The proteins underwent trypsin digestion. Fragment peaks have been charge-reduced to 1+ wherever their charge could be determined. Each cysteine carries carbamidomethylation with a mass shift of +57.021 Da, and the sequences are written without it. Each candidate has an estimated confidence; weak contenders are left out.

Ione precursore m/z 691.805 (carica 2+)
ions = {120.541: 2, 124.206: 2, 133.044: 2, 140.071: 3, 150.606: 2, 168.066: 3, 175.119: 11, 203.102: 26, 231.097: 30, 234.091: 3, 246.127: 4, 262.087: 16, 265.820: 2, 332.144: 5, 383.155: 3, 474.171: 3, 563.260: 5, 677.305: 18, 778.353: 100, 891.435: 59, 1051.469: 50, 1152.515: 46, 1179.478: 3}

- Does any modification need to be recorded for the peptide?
  Modifications to report: none.

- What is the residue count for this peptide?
  It contains 11 residues.

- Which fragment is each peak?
  y1 175.119; y4 563.260; y5 677.305; y6 778.353; y7 891.435; y8 1051.469; y9 1152.515; b2 231.097; b3 332.144; b4-H2O 474.171; a2 203.102; int(TC-CO) 234.091; int(TC) 262.087; imm. C(cam) 133.044

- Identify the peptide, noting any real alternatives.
  1) TETCITNCVER | 99%

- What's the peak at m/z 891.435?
  The annotation at m/z 891.435 is y7, which stands for the last 7 residues (ITNCVER), charge 1+.

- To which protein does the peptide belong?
  Mitochondrial import inner membrane translocase subunit (LOC118263697, A0A2H1WSH8, Spodoptera frugiperda), residues 57 to 67.

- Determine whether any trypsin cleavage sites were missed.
  Missed sites: 0.